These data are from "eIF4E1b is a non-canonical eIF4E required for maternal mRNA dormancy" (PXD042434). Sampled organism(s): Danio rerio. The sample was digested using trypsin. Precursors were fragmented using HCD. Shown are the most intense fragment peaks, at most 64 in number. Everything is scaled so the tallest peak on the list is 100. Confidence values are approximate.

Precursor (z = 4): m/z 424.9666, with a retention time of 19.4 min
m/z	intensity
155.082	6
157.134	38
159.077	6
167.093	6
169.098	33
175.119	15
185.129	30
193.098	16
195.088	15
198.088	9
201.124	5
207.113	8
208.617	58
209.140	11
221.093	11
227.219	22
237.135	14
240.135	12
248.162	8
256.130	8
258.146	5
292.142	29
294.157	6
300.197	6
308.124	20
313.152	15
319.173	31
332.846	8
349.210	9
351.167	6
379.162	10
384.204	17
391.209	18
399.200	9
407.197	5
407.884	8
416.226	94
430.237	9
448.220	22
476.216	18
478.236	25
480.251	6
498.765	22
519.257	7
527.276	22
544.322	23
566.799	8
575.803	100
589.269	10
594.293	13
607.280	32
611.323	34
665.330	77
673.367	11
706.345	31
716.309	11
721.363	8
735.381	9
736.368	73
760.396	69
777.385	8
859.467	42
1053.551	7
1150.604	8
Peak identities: 175.119 y1+ +R | 319.173 y3+ +GS | 416.226 y4+ +P | 208.617 y4++ | 544.322 y5+ +K | 673.367 y6+ +E | 760.396 y7+ +S | 859.467 y8+ +V | 430.237 y8++ | 498.765 y9++ +H | 332.846 y9+++ | 1053.551 y10+ +G | 527.276 y10++ | 1150.604 y11+ +P | 575.803 y11++ | 384.204 y11+++ | 611.323 y12++ +A | 407.884 y12+++ | 721.363 y14++ +GY | 169.098 b2+ +PA | 256.130 b3+ +S | 313.152 b4+ +G | 476.216 b5+ +Y | 399.200 y4-NH3+ | 566.799 y11-H2O++ | 448.220 a5+ | 155.082 PG internal | 159.077 AS internal | 167.093 GH-CO internal | 193.098 GY-CO internal | 195.088 GH internal | 209.140 HV-CO internal | 221.093 GY internal | 237.135 HV internal | 240.135 EK-H2O internal | 258.146 EK internal | 292.142 PGH internal | 294.157 GHV internal | 308.124 SGY internal | 379.162 ASGY internal | 391.209 PGHV internal
Best candidate: PASGYAPGHVSEKPGSR, probability 99%
Modifications: none | Elemental formula: C73H113N23O24 | Calculated mass: 1695.8329 Da | Precursor mass error: +2.6 ppm | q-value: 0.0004 | Taxon: Danio rerio | Measured neutral mass: 1695.837 Da